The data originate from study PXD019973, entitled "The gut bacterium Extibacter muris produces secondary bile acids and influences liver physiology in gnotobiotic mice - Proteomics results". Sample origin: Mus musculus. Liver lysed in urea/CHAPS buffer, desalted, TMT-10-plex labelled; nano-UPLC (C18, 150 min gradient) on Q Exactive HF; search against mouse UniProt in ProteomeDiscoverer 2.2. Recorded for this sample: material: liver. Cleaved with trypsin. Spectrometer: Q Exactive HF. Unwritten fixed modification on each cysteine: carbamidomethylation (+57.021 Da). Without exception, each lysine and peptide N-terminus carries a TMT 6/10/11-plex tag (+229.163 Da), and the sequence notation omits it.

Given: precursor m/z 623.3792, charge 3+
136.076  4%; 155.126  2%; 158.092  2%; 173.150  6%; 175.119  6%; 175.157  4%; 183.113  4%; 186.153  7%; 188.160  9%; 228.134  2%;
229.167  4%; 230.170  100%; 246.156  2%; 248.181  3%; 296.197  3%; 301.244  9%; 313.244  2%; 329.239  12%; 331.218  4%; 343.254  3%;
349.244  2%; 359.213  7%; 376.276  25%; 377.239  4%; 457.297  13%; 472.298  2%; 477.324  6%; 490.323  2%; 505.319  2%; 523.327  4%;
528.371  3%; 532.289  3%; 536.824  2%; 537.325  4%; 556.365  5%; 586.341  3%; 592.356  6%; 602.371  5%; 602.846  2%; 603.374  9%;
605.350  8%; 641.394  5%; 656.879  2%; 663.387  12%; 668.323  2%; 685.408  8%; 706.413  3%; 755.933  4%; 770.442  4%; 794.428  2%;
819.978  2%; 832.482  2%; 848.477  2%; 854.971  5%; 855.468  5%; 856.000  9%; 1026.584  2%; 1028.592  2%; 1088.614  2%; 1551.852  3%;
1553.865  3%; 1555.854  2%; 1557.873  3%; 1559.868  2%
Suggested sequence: VQVEYKGETK - 0.90
Calculated mass: 1867.1023 Da | Precursor error: +7.2 ppm | Matched intensity: 57% | Bonds covered: 8 of 9 | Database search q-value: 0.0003 | Order not fixed by the main ion series: G7-E8
Fragment assignments: 136.076: imm(Y), 230.170: whole tag, 301.244: a1, 329.239: b1, 376.276: y1, 457.297: b2, 477.324: y2, 528.371: a3, 556.365: b3, 592.356: y6++, 603.374: b6++, 656.879: y7++, 663.387: y4, 685.408: b4, 706.413: y8++, 770.442: y9++, 848.477: b5